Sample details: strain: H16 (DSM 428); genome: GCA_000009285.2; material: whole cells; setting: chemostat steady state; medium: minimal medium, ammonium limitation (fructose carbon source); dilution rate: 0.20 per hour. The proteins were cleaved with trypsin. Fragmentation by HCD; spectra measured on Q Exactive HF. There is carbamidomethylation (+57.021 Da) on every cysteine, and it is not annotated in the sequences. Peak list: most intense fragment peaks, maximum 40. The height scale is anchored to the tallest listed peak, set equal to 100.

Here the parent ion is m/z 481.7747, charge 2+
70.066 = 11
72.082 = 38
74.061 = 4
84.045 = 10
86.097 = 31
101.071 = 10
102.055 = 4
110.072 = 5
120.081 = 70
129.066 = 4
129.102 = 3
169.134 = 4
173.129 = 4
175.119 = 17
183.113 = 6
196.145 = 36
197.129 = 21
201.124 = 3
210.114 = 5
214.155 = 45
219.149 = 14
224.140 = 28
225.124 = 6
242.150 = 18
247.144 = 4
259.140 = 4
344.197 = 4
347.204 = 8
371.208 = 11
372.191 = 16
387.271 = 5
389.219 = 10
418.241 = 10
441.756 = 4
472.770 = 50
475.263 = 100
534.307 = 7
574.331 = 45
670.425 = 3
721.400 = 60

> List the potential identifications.
QLFVGAATR (confidence 99%)

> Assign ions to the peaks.
imm. V (72.082), imm. T (74.061), imm. Q-NH3 (84.045), imm. L/I (86.097), a1 (101.071), imm. F (120.081), GA internal (129.066), y1 (175.119), a2 (214.155), FV-CO internal (219.149), b2-H2O (224.140), b2-NH3 (225.124), b2 (242.150), FV internal (247.144), y2-NH3 (259.140), y3 (347.204), b3-H2O (371.208), b3-NH3 (372.191), b3 (389.219), y4 (418.241), precursor-H2O 2+ (472.770), y5 (475.263), y6 (574.331), y7 (721.400)

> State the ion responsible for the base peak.
The peak at m/z 475.263 comes from y5, that is, the last 5 residues (GAATR), charge 1+.

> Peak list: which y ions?
y1, y3, y4, y5, y6 and y7.

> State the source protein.
Citrate synthase (cisY, Q0K8G2), residues 417 to 425.